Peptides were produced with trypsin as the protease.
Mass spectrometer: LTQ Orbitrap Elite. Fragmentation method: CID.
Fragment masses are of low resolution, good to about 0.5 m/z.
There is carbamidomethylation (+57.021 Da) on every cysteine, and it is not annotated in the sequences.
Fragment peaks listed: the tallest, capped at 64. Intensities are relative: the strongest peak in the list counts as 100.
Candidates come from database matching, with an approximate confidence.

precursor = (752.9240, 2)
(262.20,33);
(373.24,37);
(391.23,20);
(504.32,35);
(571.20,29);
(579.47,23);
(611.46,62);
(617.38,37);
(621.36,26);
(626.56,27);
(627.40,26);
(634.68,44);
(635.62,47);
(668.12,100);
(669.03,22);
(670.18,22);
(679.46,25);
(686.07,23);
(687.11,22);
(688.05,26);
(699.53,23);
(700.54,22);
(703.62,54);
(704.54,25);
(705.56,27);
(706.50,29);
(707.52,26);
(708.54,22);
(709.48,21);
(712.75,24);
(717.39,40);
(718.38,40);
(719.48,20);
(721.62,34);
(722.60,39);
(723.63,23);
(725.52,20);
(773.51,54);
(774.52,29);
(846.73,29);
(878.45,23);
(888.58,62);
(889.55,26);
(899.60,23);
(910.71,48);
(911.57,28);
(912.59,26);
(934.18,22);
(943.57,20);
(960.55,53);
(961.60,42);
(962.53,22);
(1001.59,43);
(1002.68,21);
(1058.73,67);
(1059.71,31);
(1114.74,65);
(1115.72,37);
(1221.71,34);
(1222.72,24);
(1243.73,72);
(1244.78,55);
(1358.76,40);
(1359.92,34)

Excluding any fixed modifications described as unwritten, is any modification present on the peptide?
No.

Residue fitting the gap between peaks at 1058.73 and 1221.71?
Here the gap is 162.98, a match for tyrosine (Y) with its residue mass of 163.06.

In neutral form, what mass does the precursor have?
Multiplying (m/z − 1.00728) by 2 gives a neutral mass of 1503.833 Da.

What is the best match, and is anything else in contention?
VALYGIDRLIEDK
Certainty: 0.99

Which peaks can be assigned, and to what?
262.20 = y2 | 391.23 = y3 | 773.51 = y6 | 1001.59 = y8 | 1058.73 = y9 | 1221.71 = y10 | 611.46 = y10++ | 668.12 = y11++ | 703.62 = y12++ | 1114.74 = b10 | 1243.73 = b11 | 1358.76 = b12 | 504.32 = y4 or b5 | 617.38 = y5 or b6 | 888.58 = y7 or b8 | 774.52 = y6 M+1 | 1002.68 = y8 M+1 | 1059.71 = y9 M+1 | 1115.72 = b10 M+1 | 1222.72 = y10 M+1 | 1244.78 = b11 M+1 | 1359.92 = b12 M+1

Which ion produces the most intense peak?
m/z 668.12 is identified as y11++, representing the last 11 residues (LYGIDRLIEDK), charge 2+.